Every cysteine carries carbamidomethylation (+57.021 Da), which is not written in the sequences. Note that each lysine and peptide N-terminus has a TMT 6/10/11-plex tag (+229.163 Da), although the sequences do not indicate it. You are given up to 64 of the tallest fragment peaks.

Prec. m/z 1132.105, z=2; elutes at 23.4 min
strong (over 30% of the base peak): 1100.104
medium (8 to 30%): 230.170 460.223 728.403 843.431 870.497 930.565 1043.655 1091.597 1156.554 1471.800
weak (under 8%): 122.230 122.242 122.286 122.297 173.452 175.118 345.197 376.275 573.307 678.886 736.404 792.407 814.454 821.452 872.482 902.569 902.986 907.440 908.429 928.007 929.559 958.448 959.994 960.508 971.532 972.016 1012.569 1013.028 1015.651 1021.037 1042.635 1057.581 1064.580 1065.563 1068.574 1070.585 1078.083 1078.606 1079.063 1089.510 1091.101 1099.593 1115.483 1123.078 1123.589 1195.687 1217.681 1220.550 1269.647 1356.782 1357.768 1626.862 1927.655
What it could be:
1. DDLKLPTDDGLTAQM[+15.9949]R - almost certain
Explained intensity: 71%; Cleavages seen: 10 of 15; Precursor neutral mass: 2262.195 Da
Fragment ions: y1 (175.12), cleaved tag (230.17), b1 (345.20), b2 (460.22), b3 (573.31), b8^2+ (678.89), y7-64 (728.40), b9^2+ (736.40), y7 (792.41), b11^2+ (821.45), y8-64 (843.43), a4 (902.57), y8 (907.44), y15-64^2+ (928.01), b4 (930.57), y15^2+ (959.99), b14^2+ (971.53), a5 (1015.65), b5 (1043.66), parent-64^2+ (1100.10), parent-18^2+ (1123.08), parent-17^2+ (1123.59), y11-64 (1156.55), y11 (1220.55), y12-64 (1269.65), b8 (1356.78), b9 (1471.80)

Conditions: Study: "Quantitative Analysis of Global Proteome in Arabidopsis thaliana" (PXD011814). Origin (species): Arabidopsis thaliana. Sample conditions: material: seedling. Enzyme used for proteolysis: trypsin. Fragmentation: HCD; instrument: Q Exactive.